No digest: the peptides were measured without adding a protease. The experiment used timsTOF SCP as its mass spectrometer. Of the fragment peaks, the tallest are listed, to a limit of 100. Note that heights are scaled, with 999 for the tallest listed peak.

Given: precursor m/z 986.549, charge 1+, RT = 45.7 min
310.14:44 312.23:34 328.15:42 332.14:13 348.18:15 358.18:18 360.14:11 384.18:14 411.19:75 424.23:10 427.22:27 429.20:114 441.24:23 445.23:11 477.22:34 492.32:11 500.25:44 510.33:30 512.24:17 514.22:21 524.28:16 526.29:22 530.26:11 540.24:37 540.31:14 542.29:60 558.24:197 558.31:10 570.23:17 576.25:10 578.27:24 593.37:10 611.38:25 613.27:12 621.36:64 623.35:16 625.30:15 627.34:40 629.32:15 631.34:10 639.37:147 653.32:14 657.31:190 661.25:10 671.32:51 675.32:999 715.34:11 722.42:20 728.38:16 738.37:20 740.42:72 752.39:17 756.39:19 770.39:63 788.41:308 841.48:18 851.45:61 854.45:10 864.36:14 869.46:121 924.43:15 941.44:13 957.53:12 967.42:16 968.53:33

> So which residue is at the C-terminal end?
Residue: valine (V).

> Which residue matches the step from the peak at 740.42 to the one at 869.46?
The spacing comes out at 129.04. That corresponds to glutamate (E), residue mass 129.04.

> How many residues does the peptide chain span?
The peptide is 9 residues long.

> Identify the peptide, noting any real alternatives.
VVLPTETEV 0.99

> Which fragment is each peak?
int(PTE-H2O) = 310.14; b3 = 312.23; int(PTE) = 328.15; int(TET) = 332.14; y3 = 348.18; int(ETE) = 360.14; int(PTET) = 429.20; int(LPTE) = 441.24; y4 = 477.22; b5-H2O = 492.32; b5 = 510.33; int(PTETE) = 558.24; y5 = 578.27; a6 = 611.38; b6-H2O = 621.36; b6 = 639.37; y6-H2O = 657.31; y6 = 675.32; b7-H2O = 722.42; b7 = 740.42; y7-H2O = 770.39; y7 = 788.41; a8 = 841.48; b8-H2O = 851.45; b8 = 869.46; prec-H2O = 968.53

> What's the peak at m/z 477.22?
m/z 477.22 is due to y4, that is, the last 4 residues (ETEV), charge 1+.

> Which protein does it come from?
Microtubule-associated protein 4 (MAP4, P27816), residues 334 to 342.

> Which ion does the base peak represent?
The peak at m/z 675.32 comes from y6, that is, the last 6 residues (PTETEV), charge 1+.